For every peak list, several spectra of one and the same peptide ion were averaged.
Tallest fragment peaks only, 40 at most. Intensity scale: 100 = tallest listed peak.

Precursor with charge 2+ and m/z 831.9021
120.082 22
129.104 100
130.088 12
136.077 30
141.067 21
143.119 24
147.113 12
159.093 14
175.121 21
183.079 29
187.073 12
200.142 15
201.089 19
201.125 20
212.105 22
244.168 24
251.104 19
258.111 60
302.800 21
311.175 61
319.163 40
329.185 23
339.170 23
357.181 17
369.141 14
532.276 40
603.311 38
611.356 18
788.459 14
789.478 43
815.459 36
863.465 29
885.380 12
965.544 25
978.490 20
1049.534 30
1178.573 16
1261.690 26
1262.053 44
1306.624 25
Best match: EAGVQEADFLANVD[Carbamidomethyl]K (confidence 99%)
Mods: carbamidomethylation on D14
Chemical formula: C71H111N19O27
Calculated monoisotopic mass: 1661.7897 Da
Bonds covered: 11 of 14
Protein: Bifunctional aldehyde-alcohol dehydrogenase AdhE (adhE, P0A9Q7)
Order taken from the database: E1-A2, F9-L10, N12-V13
Peak identities: 147.113 y1; 319.163 y2; 532.276 y4; 603.311 y5; 863.465 y7; 978.490 y8; 1049.534 y9; 1178.573 y10; 1306.624 y11; 201.089 b2; 258.111 b3; 357.181 b4; 129.104 y1-H2O; 130.088 y1-NH3; 183.079 b2-H2O; 339.170 b4-H2O; 329.185 a4; 120.082 imm(F)

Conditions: In terms of species, the sample is from Escherichia coli. Fragmentation was carried out by HCD.